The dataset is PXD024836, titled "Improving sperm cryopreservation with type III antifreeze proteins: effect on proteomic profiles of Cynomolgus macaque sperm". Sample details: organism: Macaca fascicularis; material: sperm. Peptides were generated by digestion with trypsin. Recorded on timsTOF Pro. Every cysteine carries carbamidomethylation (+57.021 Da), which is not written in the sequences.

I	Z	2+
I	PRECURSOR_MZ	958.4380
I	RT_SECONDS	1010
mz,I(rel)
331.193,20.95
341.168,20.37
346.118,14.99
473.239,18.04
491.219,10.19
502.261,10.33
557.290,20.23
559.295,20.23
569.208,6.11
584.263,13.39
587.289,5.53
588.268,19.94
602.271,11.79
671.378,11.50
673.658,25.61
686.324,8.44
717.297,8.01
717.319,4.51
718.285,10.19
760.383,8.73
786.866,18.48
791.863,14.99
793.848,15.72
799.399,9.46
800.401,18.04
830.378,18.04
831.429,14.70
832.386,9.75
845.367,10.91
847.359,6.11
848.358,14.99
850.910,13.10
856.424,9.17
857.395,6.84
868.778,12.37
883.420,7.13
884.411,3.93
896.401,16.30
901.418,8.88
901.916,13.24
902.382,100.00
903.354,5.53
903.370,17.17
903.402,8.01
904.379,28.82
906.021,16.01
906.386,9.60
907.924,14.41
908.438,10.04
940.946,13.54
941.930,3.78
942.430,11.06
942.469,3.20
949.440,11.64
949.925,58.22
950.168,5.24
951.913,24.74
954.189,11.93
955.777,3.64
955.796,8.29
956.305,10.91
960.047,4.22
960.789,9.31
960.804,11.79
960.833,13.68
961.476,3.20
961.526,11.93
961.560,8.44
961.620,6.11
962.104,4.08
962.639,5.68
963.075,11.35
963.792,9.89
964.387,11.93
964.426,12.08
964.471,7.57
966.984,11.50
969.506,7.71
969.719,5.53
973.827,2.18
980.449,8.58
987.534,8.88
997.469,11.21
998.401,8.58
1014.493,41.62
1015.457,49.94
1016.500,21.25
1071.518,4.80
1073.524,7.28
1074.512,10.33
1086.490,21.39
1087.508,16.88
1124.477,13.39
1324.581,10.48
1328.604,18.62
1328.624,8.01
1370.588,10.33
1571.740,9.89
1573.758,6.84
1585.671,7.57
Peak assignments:
- y3 +PSK, 331.193
- y4 +C, 491.219
- y5 +P, 588.268
- y7 +PC, 845.367
- y8 +G, 902.382
- y9 +L, 1015.457
- y10 +A, 1086.490
- y14, 1571.740
- y15^2 +E, 850.910
- b4, 473.239
- b5 +E, 602.271
- b6 +D, 717.297
- b7 +L, 830.378
- b8 +A, 901.418
- b9 +L, 1014.493
- b10 +G, 1071.518
- b12 +PC, 1328.624
- b14 +PC, 1585.671
- b5-H2O, 584.263
- b8-H2O, 883.420
- b9-NH3, 997.469
- parent-H2O^2, 949.440
- parent-NH3^2, 949.925
Likeliest peptide: NTEKEDLALGPCPCPSK (99%)
Modifications: only the fixed ones | Calculated monoisotopic mass: 1914.8815 Da | Mass error: -10.5 ppm | Explained intensity: 36% | Cleavages seen: 12 of 16 | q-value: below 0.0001 | Stretches of unproven order: N1-T2, P11-C12, P15-K17